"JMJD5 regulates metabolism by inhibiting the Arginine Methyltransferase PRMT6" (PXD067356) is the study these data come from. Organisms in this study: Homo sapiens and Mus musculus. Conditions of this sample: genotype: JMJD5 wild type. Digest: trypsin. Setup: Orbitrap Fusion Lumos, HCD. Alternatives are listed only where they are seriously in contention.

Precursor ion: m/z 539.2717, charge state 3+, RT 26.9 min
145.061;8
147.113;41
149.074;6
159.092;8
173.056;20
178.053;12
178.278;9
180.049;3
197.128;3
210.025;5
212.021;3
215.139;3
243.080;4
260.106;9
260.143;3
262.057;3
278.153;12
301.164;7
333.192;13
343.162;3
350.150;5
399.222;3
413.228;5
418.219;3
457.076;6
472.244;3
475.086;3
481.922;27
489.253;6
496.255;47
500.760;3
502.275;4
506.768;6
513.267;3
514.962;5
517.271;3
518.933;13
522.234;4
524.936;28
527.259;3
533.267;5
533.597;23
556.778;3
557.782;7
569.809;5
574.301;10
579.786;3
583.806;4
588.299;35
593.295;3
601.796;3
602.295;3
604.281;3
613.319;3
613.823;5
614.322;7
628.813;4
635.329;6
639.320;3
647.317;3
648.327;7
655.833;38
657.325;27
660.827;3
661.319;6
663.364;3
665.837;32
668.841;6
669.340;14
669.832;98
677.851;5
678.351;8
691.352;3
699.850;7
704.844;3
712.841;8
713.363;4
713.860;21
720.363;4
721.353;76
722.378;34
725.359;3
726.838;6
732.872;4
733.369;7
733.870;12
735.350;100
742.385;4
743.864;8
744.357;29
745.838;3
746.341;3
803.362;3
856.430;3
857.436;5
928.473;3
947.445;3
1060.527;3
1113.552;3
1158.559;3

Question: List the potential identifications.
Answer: [Carbamyl]-ELGAARRSQYYMK
P(correct): 0.90

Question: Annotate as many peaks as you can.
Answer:
y1 147.113
y2 278.153
y4 604.281
y11²⁺ 665.837
y12²⁺ 722.378
y12³⁺ 481.922
b1 173.056
b3 343.162
b7²⁺ 399.222
b9²⁺ 506.768
b10²⁺ 588.299
b11²⁺ 669.832
b12²⁺ 735.350
y2-H2O 260.143
y8-H2O 1113.552
y9-NH3²⁺ 593.295
y10-NH3²⁺ 628.813
y11-NH3²⁺ 657.325
y12-NH3²⁺ 713.860
b10-NH3 1158.559
b10-NH3²⁺ 579.786
b11-H2O²⁺ 660.827
b11-NH3²⁺ 661.319
b12-NH3²⁺ 726.838
a1 145.061
prec-H2O³⁺ 533.267
prec-NH3³⁺ 533.597